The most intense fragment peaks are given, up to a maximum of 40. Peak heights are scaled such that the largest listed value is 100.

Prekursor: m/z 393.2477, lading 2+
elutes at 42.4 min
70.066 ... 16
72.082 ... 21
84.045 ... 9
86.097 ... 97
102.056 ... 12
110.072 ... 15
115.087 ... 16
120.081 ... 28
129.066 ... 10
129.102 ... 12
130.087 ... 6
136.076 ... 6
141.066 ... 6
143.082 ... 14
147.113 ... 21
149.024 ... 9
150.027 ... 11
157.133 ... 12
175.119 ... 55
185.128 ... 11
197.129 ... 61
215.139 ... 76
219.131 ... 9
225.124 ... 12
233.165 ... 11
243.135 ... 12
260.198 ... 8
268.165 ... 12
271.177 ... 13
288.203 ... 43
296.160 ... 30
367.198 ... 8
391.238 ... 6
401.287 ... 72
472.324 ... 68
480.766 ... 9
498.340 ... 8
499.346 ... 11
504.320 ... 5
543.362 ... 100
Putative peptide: ELAALLR 0.98
Formula: C35H64N10O10
Precursor mass error: +0.2 ppm
Explained intensity: 69%
Bond coverage: 5 of 6
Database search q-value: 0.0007
Order taken from the database: E1-L2
Peak assignments:
70.066 ... 16 unknown
72.082 ... 21 unknown
84.045 ... 9 imm. E-H2O
86.097 ... 97 imm. L/I
102.056 ... 12 a1
110.072 ... 15 unknown
115.087 ... 16 internal AA-CO
120.081 ... 28 unknown
129.066 ... 10 unknown
129.102 ... 12 unknown
130.087 ... 6 unknown
136.076 ... 6 unknown
141.066 ... 6 unknown
143.082 ... 14 internal AA
147.113 ... 21 unknown
149.024 ... 9 unknown
150.027 ... 11 unknown
157.133 ... 12 internal LA-CO
175.119 ... 55 y1
185.128 ... 11 internal LA
197.129 ... 61 unknown
215.139 ... 76 a2
219.131 ... 9 unknown
225.124 ... 12 b2-H2O
233.165 ... 11 unknown
243.135 ... 12 b2
260.198 ... 8 unknown
268.165 ... 12 unknown
271.177 ... 13 y2-NH3
288.203 ... 43 y2
296.160 ... 30 b3-H2O
367.198 ... 8 b4-H2O
391.238 ... 6 unknown
401.287 ... 72 y3
472.324 ... 68 y4
480.766 ... 9 unknown
498.340 ... 8 unknown
499.346 ... 11 unknown
504.320 ... 5 unknown
543.362 ... 100 y5

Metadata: Sample from Frankia alni ACN14a. The sample: strain: ACN14a. Digestion protease: trypsin. MS/MS acquired on Q Exactive.